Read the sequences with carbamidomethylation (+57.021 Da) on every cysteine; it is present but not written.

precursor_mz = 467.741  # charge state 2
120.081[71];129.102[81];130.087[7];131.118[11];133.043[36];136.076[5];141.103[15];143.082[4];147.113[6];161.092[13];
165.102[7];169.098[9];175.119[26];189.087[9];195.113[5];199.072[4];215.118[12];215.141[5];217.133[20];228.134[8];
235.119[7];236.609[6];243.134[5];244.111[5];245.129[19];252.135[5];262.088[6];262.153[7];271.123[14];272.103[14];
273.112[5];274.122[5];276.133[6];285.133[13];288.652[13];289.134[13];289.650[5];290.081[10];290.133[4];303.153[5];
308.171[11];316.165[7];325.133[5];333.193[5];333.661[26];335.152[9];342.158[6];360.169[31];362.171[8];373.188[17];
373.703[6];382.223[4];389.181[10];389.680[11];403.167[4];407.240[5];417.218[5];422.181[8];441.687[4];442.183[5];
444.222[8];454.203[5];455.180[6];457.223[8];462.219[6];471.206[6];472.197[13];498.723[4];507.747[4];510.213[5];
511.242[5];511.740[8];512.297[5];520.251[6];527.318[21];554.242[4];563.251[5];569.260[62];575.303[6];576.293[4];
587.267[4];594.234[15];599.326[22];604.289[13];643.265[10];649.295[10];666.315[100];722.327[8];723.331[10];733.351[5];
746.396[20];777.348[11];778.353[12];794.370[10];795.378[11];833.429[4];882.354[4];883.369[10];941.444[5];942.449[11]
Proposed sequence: TSFSSHIR (99%)
Modified residues: none | Molecular formula: C40H63N13O13 | Matched intensity: 15% | Bonds covered: 5 of 7 | Protein: Alpha-2-macroglobulin (LOC127362918, A0A8P4G962) | Position in protein: 338-345 | Organism: Dicentrarchus labrax | Residues whose order the peaks leave open: S5-I7
Fragment assignments: {"120.081": "Imm-F", "175.119": "y_1", "599.326": "y_5", "746.396": "y_6", "161.092": "a_2", "189.087": "b_2", "373.703": "y_6++", "512.297": "y_4", "417.218": "y_7++", "833.429": "y_7"}
Another precursor seems to contribute: CKAPFQPPHCR (3+, m/z 466.56): b_2 289.134, y_2 335.152, b_3 360.169, b_4 457.223, y_4 569.260, b_5 604.289, y_5 666.315, y_6 794.370, y_7 941.444

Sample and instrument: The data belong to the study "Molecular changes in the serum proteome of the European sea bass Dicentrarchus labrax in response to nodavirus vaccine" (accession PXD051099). Origin (species): Dicentrarchus labrax. The sample: material: blood serum. The digest was prepared with trypsin. The peptides were measured on Orbitrap Exploris 480.